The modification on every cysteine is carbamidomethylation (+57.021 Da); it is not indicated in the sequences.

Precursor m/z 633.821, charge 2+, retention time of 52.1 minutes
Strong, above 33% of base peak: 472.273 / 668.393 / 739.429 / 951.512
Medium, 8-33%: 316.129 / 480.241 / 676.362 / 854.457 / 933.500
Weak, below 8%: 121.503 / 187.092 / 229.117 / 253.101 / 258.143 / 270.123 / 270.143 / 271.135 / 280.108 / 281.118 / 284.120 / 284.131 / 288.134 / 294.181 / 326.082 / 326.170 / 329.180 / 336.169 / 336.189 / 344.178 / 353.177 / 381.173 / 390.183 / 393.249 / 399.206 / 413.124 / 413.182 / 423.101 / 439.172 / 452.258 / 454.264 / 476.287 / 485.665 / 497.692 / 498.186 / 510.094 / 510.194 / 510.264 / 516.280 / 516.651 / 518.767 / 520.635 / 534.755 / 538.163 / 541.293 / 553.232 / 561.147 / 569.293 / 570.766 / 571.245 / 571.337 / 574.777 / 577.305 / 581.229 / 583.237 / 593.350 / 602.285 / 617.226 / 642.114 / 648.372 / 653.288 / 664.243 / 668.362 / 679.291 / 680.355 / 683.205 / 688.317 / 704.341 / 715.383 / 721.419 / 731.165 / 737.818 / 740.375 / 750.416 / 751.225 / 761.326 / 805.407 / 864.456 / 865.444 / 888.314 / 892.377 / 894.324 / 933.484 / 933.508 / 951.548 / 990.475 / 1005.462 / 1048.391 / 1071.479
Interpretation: EWPDAPVPVEK - 99%
Mods: none | Elemental formula: C59H87N13O18 | Share of listed intensity explained: 70% | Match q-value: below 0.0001 | Source protein: NACHT, LRR and PYD domains-containing protein 5 (NLRP5, Q647I9) | Taxon: Bos taurus | Neutral mass: 1265.627 Da | Residues the ladder does not order: P8-K11
Identified fragments:
- 472.273: y4
- 571.337: y5
- 668.393: y6
- 739.429: y7
- 854.457: y8
- 951.512: y9
- 569.293: y10 2+
- 316.129: b2
- 413.182: b3
- 258.143: y2-H2O
- 454.264: y4-H2O
- 721.419: y7-H2O
- 933.508: y9-H2O
- 510.194: b4-H2O
- 581.229: b5-H2O
- 288.134: a2
- 229.117: VE internal
- 284.120: PDA internal
- 294.181: PVP internal
- 326.170: PVE internal
- 381.173: PDAP internal
- 393.249: PVPV internal
- 480.241: PDAPV internal

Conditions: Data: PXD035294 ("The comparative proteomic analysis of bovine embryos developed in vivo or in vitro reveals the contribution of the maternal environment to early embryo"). Species sampled: Bos taurus. Sample conditions: material: pool of 4 embryos; time: blastocyst. The digest was prepared with trypsin. Instrument = timsTOF.